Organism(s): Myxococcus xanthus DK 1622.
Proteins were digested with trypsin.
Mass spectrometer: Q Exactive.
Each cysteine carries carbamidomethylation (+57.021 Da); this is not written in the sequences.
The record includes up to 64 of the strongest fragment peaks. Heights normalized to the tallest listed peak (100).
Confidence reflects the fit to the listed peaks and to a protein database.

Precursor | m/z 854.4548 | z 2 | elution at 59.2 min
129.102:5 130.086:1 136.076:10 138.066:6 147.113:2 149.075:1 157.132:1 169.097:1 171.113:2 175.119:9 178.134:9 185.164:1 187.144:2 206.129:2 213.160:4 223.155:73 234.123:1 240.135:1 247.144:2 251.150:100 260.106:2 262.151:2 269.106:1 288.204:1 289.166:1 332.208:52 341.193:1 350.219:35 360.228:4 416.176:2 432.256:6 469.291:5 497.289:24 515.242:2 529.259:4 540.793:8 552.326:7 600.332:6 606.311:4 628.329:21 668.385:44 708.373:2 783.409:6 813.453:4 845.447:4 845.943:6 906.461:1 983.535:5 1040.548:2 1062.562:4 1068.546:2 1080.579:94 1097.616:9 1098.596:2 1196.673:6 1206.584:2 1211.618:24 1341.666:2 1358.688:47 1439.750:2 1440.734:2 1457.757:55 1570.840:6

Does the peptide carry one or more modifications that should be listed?
The answer is no.

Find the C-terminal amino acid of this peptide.
Arginine (R)

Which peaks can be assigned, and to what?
[(251.150, "b2"), (1080.579, "y10"), (223.155, "a2"), (1457.757, "y13"), (332.208, "b3-18"), (1358.688, "y12"), (668.385, "y6"), (350.219, "b3"), (1211.618, "y11"), (497.289, "b4"), (628.329, "b5"), (175.119, "y1"), (540.793, "y10^2+"), (1570.840, "y14"), (600.332, "a5"), (783.409, "y7"), (432.256, "y4"), (845.943, "p-17^2+"), (469.291, "a4"), (983.535, "y9"), (360.228, "int LVF"), (845.447, "p-18^2+"), (1062.562, "y10-18"), (606.311, "y11^2+"), (213.160, "int LV"), (262.151, "y2"), (247.144, "int VF"), (1440.734, "y13-17"), (1439.750, "y13-18"), (171.113, "int GI"), (1341.666, "y12-17"), (185.164, "int LV-28")]

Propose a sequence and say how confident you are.
HLVFMPTVDHVGISR [confident, 99%]

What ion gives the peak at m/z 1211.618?
m/z 1211.618 is due to y11, that is, the last 11 residues (MPTVDHVGISR), charge 1+.

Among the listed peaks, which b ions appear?
b2, b3, b4 and b5.